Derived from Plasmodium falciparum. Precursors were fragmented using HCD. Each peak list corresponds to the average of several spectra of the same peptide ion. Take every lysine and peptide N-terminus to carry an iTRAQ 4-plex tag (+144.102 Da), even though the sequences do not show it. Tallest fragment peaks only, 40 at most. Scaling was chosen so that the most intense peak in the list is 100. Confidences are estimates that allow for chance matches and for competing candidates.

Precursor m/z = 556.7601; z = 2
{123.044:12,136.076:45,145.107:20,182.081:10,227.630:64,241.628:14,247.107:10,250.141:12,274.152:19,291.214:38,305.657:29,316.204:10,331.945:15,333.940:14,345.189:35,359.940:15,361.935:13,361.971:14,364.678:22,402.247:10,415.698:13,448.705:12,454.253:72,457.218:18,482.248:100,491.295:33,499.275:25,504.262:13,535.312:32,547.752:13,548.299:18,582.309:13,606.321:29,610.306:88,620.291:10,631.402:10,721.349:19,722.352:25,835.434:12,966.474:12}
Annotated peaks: 182.081 (y1), 274.152 (b1), 345.189 (b2), 482.248 (b3), 610.306 (b4), 305.657 (b4^2), 415.698 (b6^2), 457.218 (b7-H2O^2), 454.253 (a3), 582.309 (a4), 547.752 (precursor-H2O^2), 136.076 (Y immonium), 145.107 (intact tag)
Sequence: EAHQYGTY
Est. probability: 0.99
Elemental formula: C47[13C]3H69N12[15N]O16
Monoisotopic mass: 1111.5056 Da
Share of listed intensity explained: 48%
Backbone bonds with an ion: 6 of 7
Residues whose order the peaks leave open: Y5-G6